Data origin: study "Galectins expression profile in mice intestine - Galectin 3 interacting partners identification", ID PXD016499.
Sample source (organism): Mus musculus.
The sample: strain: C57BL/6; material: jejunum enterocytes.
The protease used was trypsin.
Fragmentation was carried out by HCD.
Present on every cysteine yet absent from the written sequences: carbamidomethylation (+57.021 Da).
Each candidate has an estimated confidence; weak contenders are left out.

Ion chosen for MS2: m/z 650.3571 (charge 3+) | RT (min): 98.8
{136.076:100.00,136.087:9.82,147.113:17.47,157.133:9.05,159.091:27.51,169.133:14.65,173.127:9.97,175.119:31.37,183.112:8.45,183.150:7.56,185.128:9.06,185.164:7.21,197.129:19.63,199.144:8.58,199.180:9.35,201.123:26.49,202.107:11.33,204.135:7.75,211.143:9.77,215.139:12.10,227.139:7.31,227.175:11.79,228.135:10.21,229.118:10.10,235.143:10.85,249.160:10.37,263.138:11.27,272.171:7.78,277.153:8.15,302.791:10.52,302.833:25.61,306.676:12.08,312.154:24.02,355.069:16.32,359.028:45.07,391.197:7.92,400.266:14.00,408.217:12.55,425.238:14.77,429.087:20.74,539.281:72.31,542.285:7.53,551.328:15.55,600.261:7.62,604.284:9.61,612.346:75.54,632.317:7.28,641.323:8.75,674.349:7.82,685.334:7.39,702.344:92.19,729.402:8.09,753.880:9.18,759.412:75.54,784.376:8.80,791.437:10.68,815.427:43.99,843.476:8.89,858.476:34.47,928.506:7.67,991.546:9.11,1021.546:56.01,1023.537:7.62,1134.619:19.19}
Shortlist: {"(+26.02)-LGDLNYLIYVFPDRPK": "90%"}
Modified residues: an acetaldehyde adduct on the N-terminus
Mass error: +1.9 ppm
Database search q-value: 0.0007
Measured neutral mass: 1948.049 Da
Order taken from the database: L1-G2, P12-D13, R14-P15
Ion assignments:
136.076 immonium Y
147.113 y1
169.133 a2
197.129 b2
199.180 internal LI-CO
201.123 internal DL-CO
227.139 y2-NH3
227.175 internal LI
228.135 internal LN
229.118 internal DL
235.143 internal YV-CO
249.160 internal YL-CO
263.138 internal YV
277.153 internal YL
306.676 y5 2+
312.154 b3
391.197 internal LNY
400.266 y3
425.238 b4
539.281 b5
612.346 y5
674.349 a6
702.344 b6
759.412 y6
815.427 b7
858.476 y7
928.506 b8
1021.546 y8
1134.619 y9